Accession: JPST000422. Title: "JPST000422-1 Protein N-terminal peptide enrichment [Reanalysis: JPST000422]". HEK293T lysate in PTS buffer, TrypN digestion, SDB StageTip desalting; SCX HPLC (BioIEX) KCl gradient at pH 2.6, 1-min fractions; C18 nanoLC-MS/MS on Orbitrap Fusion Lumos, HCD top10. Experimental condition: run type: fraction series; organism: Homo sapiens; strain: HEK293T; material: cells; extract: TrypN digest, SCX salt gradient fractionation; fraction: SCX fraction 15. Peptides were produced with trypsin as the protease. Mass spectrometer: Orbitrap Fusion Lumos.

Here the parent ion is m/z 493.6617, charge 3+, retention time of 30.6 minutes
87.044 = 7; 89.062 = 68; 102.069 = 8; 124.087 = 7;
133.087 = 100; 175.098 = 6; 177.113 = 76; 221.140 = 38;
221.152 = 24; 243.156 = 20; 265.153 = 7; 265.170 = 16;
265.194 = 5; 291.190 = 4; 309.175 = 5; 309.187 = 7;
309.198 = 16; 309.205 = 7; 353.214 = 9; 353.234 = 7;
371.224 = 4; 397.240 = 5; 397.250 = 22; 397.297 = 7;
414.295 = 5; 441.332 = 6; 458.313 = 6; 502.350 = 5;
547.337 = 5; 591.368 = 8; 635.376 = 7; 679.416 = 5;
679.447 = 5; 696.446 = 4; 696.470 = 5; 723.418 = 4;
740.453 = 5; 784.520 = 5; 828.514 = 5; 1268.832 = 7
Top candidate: unassigned